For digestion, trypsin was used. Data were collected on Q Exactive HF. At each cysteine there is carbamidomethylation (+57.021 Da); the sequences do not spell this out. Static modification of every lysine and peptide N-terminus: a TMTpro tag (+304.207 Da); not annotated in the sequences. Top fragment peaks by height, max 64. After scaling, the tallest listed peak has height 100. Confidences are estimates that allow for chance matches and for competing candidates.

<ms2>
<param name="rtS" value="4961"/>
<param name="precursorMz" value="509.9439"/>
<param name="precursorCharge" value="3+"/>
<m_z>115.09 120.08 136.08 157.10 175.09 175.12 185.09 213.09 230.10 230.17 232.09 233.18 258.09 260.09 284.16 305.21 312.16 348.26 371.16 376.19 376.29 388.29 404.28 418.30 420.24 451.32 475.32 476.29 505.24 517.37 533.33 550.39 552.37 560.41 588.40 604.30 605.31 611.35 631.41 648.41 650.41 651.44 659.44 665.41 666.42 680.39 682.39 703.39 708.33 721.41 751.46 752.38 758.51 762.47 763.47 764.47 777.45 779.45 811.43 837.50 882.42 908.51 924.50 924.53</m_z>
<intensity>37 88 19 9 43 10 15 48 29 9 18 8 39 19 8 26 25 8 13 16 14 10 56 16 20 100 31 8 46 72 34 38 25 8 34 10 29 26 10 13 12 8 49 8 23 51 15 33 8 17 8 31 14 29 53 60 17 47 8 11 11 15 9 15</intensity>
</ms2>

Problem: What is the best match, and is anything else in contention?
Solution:
#1 VLMEFVENSR [almost certain, 99%]

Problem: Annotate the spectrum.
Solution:
| m/z | ion |
|---|---|
| 120.08 | imm(F) |
| 517.37 | b2 |
| 404.28 | b1 |
| 505.24 | y4 |
| 305.21 | whole tag |
| 777.45 | b4 |
| 376.19 | y3 |
| 376.29 | a1 |
| 648.41 | b3 |
| 175.12 | y1 |
| 604.30 | y5 |